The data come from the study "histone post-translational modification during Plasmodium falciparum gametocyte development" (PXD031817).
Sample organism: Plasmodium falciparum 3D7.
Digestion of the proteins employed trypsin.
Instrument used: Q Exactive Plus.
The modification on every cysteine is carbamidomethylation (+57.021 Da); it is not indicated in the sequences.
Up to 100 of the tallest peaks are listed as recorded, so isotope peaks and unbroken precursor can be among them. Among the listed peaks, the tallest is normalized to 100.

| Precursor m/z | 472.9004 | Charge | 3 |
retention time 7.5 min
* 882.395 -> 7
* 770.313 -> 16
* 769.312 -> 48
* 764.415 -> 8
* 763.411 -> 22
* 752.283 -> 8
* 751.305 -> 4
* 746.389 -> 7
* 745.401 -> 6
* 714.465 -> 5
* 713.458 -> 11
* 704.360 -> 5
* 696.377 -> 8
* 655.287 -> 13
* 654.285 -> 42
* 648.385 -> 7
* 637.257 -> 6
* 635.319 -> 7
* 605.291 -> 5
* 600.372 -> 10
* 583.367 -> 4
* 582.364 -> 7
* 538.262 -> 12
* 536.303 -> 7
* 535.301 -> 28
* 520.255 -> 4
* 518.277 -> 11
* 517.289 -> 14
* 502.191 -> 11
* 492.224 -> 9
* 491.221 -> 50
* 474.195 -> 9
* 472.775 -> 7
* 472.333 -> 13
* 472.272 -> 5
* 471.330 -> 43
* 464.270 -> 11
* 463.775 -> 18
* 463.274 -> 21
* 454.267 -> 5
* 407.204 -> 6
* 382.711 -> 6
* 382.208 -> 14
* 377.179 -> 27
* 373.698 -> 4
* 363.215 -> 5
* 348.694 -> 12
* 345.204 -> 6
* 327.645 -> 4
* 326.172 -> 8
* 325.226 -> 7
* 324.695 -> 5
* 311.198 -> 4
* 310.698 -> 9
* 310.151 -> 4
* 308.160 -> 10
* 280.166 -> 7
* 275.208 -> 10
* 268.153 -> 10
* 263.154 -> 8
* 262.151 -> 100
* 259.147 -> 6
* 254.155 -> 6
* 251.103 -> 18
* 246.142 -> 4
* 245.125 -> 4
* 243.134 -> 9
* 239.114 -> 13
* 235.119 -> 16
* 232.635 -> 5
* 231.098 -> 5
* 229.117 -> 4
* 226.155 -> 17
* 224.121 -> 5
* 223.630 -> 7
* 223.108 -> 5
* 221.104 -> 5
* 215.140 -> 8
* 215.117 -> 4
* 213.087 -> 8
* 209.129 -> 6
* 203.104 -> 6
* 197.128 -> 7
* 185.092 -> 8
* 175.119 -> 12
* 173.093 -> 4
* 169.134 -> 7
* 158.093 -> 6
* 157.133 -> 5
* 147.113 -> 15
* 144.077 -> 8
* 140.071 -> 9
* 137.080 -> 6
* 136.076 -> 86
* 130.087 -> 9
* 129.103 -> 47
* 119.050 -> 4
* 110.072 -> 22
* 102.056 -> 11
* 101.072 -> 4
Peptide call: KPHTAIDYNDSR 99%
Intensity explained: 60% | Cleavages seen: 10 of 11 | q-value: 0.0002 | Protein's organism: Plasmodium falciparum | Order not fixed by the main ion series: K1-P2
Assignments: 110.07 immonium H, 136.08 immonium Y, 137.08 immonium Y M+1, 158.09 y1-NH3, 173.09 internal TA, 175.12 y1, 209.13 b2-NH3, 221.10 internal HT-H2O, 223.63 b4-H2O++, 224.12 b4-NH3++, 226.16 b2, 229.12 internal ID, 232.64 b4++, 235.12 internal PH, 239.11 internal HT, 245.13 y2-NH3, 259.15 b5-H2O++, 262.15 y2, 263.15 y2 M+1, 268.15 b5++, 310.15 internal HTA, 324.70 b6++, 327.65 y5++, 345.20 b3-H2O, 363.22 b3, 373.70 b7-NH3++, 377.18 y3, 382.21 b7++, 382.71 b7++ M+1, 407.20 internal PHTA, 491.22 y4, 492.22 y4 M+1, 517.29 b5-H2O, 518.28 b5-NH3, 535.30 b5, 536.30 b5 M+1, 635.32 internal PHTAID, 637.26 y5-NH3, 648.39 b6, 654.29 y5, 655.29 y5 M+1, 745.40 b7-H2O, 746.39 b7-NH3, 751.31 y6-H2O, 752.28 y6-NH3, 763.41 b7, 764.42 b7 M+1, 769.31 y6, 770.31 y6 M+1, 882.40 y7